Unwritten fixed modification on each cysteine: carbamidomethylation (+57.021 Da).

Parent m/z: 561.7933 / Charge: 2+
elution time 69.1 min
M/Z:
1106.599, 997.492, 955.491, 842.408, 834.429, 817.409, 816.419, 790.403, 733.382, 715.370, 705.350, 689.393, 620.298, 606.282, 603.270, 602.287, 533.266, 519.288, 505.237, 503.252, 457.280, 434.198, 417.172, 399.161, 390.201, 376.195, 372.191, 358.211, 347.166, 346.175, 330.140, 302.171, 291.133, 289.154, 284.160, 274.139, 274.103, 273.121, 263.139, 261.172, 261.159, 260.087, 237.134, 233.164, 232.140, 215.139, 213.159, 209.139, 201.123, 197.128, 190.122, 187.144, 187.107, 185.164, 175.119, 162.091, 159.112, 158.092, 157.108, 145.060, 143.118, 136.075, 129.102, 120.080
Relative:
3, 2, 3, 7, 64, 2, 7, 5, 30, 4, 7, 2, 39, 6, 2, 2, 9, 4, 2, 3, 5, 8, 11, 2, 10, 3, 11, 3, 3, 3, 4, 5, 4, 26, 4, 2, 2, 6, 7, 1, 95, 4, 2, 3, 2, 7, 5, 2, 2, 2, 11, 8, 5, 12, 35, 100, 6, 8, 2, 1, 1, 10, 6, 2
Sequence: (+26)-VYTLSVSGDR 80%
Observed mass: 1121.572 Da
Fragment assignments: {"imm Y": 136.075, "int(SG)": 145.060, "y1-18": 157.108, "y1-17": 158.092, "int(SV-28)": 159.112, "y1": 175.119, "int(SV)": 187.107, "int(TL-28)": 187.144, "int(TL-18)": 197.128, "int(LS)": 201.123, "int(TL)": 215.139, "int(SGD)": 260.087, "a2": 261.159, "y2-17": 273.121, "int(SVS)": 274.139, "int(TLS-18)": 284.160, "b2": 289.154, "int(TLS)": 302.171, "y3-17": 330.140, "y3": 347.166, "b3-18": 372.191, "b3": 390.201, "y4-17": 417.172, "y4": 434.198, "y5": 533.266, "y6-18": 602.287, "y6-17": 603.270, "y6": 620.298, "y7-18": 715.370, "y7": 733.382, "y8-18": 816.419, "y8-17": 817.409, "y8": 834.429, "y9": 997.492}

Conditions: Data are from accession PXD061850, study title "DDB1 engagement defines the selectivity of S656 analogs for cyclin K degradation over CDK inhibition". The sample is from Homo sapiens. Sample conditions: strain: OCI-AML5; material: cells. Proteins were digested with trypsin. Fragmentation by HCD; spectra measured on Q Exactive HF.